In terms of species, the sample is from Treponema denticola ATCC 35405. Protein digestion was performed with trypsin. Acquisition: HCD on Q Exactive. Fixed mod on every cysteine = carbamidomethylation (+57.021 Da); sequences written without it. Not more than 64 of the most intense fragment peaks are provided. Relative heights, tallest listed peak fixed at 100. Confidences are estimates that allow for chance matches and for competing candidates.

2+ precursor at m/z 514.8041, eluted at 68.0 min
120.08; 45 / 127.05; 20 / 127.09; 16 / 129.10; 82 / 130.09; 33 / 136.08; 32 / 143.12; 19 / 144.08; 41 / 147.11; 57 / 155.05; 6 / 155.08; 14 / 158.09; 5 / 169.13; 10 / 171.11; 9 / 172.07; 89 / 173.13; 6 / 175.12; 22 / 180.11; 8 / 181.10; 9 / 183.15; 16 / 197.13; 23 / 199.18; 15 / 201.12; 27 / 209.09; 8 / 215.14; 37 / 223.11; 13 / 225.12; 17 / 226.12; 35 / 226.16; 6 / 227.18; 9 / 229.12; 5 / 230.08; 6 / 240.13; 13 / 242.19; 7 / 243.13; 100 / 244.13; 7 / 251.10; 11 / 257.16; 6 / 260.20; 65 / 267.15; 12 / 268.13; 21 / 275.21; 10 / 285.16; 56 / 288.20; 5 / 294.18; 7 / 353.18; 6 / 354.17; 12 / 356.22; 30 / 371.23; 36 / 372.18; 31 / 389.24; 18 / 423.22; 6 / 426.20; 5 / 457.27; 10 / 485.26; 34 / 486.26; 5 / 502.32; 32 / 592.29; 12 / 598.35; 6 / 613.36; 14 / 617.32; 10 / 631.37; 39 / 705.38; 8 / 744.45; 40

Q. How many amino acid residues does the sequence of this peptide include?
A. It contains 9 residues.

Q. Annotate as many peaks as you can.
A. [(147.11, "y1"), (260.20, "y2"), (389.24, "y3"), (502.32, "y4"), (631.37, "y5"), (744.45, "y6"), (172.07, "b2"), (285.16, "b3"), (129.10, "y1-H2O"), (130.09, "y1-NH3"), (242.19, "y2-H2O"), (371.23, "y3-H2O"), (613.36, "y5-H2O"), (155.05, "b2-NH3"), (267.15, "b3-H2O"), (268.13, "b3-NH3"), (144.08, "a2"), (257.16, "a3"), (354.17, "internal-EIE-H2O"), (356.22, "internal-LIE"), (372.18, "internal-EIE"), (485.26, "internal-IEIE")]

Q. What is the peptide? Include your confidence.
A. NGLIEIEIK - firm

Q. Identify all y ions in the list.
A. y1, y2, y3, y4, y5 and y6.

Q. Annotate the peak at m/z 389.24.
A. m/z: 389.24 | Ion: y3 | Description: the last 3 residues (EIK), charge 1+

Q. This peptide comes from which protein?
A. Protease II (ptrB, Q73KS7), residues 339 to 347.